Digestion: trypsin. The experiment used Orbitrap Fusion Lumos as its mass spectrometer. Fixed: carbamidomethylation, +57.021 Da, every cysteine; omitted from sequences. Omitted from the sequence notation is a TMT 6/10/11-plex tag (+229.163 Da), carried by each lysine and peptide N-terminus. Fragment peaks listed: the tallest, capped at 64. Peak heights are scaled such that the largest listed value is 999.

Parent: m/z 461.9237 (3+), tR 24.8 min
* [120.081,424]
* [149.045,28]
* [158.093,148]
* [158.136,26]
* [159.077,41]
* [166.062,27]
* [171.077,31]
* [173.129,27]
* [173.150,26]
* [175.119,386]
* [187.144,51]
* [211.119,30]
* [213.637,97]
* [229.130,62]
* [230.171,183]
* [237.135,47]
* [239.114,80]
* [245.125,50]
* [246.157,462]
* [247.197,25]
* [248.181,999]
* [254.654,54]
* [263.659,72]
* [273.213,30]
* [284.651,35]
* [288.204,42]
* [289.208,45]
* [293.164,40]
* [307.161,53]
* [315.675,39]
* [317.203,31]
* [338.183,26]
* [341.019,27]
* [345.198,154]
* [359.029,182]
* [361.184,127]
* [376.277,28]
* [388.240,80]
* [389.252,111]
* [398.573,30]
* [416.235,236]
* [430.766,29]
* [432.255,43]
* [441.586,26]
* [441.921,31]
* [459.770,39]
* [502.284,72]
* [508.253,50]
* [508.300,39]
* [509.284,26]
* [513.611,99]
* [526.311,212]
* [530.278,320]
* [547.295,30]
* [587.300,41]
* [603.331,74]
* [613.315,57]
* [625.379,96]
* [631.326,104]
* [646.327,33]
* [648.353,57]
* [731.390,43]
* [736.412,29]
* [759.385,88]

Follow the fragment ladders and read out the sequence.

The precursor, m/z 461.9237 with charge state 3+, has neutral mass 1382.749 Da.

Reading from the C-terminal end, the y series starts at water plus a proton (19.018):
y1 175.119: +156.101 = R
y2 288.204: +113.085 = L/I
y3 389.252: +101.048 = T
y4 526.311: +137.059 = H
y5 625.379: +99.068 = V
Gap between the last y ion and the whole peptide (MH+): 758.38 = a stretch that the mass alone does not identify

b series, read from the N-terminus, starting from a proton (1.007):
b1 345.198: +344.191 = D with the terminal +229.16
b2 416.235: +71.037 = A
b3 530.278: +114.043 = N
b4 631.326: +101.048 = T
b5 759.385: +128.059 = Q

The peptide that matches is DANTQVHTLR, with a calculated mass of 1382.747 Da. The steps do not tell L from I, so the letters chosen there are not shown by the ladders.

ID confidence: 99%
Labelled peaks: y1 175.119; b3 530.278; b2 416.235; y4 526.311; tag ion 230.171; b1 345.198; y1-NH3 158.093; y3 389.252; b4 631.326; y5 625.379; b5 759.385; a2 388.240; a4 603.331; a3 502.284; y4++ 263.659; b4-H2O 613.315; y4-H2O++ 254.654; a5 731.390; y2 288.204; y4-H2O 508.300; a1 317.203; y6-NH3 736.412; int. VHT 338.183; y4-NH3 509.284